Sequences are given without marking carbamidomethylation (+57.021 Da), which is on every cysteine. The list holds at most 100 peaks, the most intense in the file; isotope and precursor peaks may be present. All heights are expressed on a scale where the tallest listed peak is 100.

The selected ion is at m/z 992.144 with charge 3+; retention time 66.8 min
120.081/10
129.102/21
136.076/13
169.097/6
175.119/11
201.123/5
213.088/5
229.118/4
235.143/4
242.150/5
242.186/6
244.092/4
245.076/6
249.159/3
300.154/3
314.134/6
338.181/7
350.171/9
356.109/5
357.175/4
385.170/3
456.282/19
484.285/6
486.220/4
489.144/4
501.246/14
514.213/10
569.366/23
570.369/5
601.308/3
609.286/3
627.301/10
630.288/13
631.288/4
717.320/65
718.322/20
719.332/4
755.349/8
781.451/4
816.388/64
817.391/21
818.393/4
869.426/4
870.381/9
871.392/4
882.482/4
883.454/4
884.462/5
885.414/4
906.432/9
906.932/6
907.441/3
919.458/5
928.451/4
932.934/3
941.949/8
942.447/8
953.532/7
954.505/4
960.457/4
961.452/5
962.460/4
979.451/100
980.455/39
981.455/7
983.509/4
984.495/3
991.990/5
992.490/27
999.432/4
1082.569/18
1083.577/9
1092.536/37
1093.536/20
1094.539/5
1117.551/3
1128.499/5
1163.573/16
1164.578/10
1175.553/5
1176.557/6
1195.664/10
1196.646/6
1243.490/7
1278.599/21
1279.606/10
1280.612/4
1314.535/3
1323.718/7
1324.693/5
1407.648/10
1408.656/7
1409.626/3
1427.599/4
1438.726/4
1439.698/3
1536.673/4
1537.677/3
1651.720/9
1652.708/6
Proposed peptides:
- LKVDLPDTAELQDEEDALYVSEYYR	99%
Calculated monoisotopic mass: 2973.4131 Da | Matched intensity: 77% | Cleavages seen: 20 of 24 | Order not fixed by the main ion series: L1-K2, V3-D4, P6-D7, T8-A9
Fragment matches: 979.45 -> y7, 717.32 -> y5, 816.39 -> y6, 980.46 -> y7 M+1, 1092.54 -> y8, 569.37 -> b5, 817.39 -> y6 M+1, 1278.60 -> y10, 1093.54 -> y8 M+1, 718.32 -> y5 M+1, 456.28 -> b4, 1082.57 -> b10, 1163.57 -> y9, 501.25 -> y3, 630.29 -> y4, 136.08 -> Imm-Y, 175.12 -> y1, 1279.61 -> y10 M+1, 1164.58 -> y9 M+1, 1195.66 -> b11, 514.21 -> internal PDTAE, 1407.65 -> y11, 627.30 -> internal PDTAEL, 906.43 -> b16²⁺, 350.17 -> internal YVS, 1651.72 -> y13, 1083.58 -> b10 M+1, 941.95 -> b17²⁺, 942.45 -> b17²⁺ M+1, 981.46 -> y7 M+2, 953.53 -> b9, 1323.72 -> b12, 1408.66 -> y11 M+1, 338.18 -> y2, 906.93 -> b16²⁺ M+1, 242.19 -> b2, 314.13 -> internal PDT, 245.08 -> internal DE, 570.37 -> b5 M+1, 1094.54 -> y8 M+2, 201.12 -> internal DL-CO, 213.09 -> internal PD, 242.15 -> internal LQ, 781.45 -> b7, 244.09 -> internal QD, 1280.61 -> y10 M+2, 489.14 -> internal DEED, 1536.67 -> y12, 229.12 -> internal DL, 818.39 -> y6 M+2, 719.33 -> y5 M+2, 486.22 -> internal ELQD, 631.29 -> y4 M+1, 357.18 -> internal LQD, 300.15 -> internal DAL, 1537.68 -> y12 M+1, 907.44 -> b16²⁺ M+2, 385.17 -> internal PDTA

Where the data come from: Digest: trypsin. The peptide ions were fragmented by HCD.